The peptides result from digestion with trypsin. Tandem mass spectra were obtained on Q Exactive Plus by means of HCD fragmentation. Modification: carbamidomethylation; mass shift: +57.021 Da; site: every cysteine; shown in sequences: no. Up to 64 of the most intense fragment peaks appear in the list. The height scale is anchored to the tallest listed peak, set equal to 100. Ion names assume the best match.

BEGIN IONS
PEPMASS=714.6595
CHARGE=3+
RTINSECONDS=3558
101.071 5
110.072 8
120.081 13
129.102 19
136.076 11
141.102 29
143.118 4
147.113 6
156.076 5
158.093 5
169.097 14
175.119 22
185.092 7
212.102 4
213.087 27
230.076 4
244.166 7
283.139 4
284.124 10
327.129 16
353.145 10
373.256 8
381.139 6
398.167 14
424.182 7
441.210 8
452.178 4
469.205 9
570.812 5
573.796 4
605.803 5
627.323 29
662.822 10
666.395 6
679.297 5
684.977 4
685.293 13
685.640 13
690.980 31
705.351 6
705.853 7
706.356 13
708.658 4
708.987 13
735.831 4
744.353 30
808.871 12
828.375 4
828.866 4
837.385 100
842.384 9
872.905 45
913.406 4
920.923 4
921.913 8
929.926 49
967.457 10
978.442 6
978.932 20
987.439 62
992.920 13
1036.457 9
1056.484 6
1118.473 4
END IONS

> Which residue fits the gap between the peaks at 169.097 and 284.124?
Here the gap is 115.027, a match for aspartate (D) with its residue mass of 115.027.

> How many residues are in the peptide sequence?
19 residues long.

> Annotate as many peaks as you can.
mz,ion
101.071,imm Q
120.081,imm F
136.076,imm Y
141.102,a2
158.093,y1-NH3
169.097,b2
175.119,y1
185.092,internal PD-CO
213.087,internal PD
230.076,internal DN
284.124,b3
327.129,internal PDN
381.139,b4-NH3
398.167,b4
441.210,a5
452.178,b5-NH3
469.205,b5
605.803,y10++
627.323,y5
662.822,y11++
690.980,y18+++
708.658,precursor-H2O+++
708.987,precursor-NH3+++
744.353,y12++
808.871,y13++
828.375,y14-H2O++
828.866,y14-NH3++
837.385,y14++
872.905,y15++
920.923,y16-H2O++
929.926,y16++
967.457,y8
978.442,y17-H2O++
978.932,y17-NH3++
987.439,y17++

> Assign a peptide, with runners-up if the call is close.
APDNAGEYNSRPQDTGFFR
Confidence in the match: 0.99